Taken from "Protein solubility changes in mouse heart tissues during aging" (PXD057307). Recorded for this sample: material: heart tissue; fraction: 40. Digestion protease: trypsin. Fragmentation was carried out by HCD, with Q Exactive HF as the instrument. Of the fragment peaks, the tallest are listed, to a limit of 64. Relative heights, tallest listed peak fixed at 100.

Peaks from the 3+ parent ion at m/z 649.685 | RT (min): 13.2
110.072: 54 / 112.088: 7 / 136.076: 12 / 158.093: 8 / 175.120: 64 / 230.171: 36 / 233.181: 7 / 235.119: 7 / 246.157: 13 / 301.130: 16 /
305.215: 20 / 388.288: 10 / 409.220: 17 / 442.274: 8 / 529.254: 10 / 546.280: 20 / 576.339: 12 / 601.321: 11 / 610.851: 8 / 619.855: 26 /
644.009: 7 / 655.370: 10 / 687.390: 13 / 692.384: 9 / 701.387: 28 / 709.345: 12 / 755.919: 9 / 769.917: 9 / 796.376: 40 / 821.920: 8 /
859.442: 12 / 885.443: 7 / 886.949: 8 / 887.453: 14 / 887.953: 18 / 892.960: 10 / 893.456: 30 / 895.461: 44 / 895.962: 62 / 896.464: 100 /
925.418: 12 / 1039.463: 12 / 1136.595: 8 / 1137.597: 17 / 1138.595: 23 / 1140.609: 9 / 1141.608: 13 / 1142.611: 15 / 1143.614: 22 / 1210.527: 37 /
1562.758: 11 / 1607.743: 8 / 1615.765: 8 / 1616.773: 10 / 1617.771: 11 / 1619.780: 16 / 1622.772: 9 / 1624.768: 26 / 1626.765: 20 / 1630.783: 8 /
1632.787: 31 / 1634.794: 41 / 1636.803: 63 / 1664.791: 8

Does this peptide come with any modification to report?
Yes, this peptide has a TMTpro tag on the N-terminus and a TMTpro tag on K1.

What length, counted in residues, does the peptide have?
11 residues in total.

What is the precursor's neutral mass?
That works out to 1946.033 Da: (m/z − 1.00728) × 3.

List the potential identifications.
* (tmtpro)-K(tmtpro)GNNESYHYAR [0.99]

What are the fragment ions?
- Imm-H, 110.072
- Imm-R-NH3, 112.088
- Imm-Y, 136.076
- y1-NH3, 158.093
- y1, 175.120
- y2, 246.157
- tag ion, 305.215
- y3, 409.220
- y4-NH3, 529.254
- y4, 546.280
- b5++, 576.339
- b6-H2O++, 610.851
- b6++, 619.855
- parent-NH3+++, 644.009
- b7-H2O++, 692.384
- b7++, 701.387
- y5, 709.345
- b8++, 769.917
- y6, 796.376
- y7, 925.418
- y8, 1039.463
- y10, 1210.527

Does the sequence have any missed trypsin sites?
1; cleavage was missed after K1.

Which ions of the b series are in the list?
b5, b6, b7 and b8.

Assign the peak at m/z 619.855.
The peak at m/z 619.855 is the ion b6++, which here means the first 6 residues (KGNNES), charge 2+.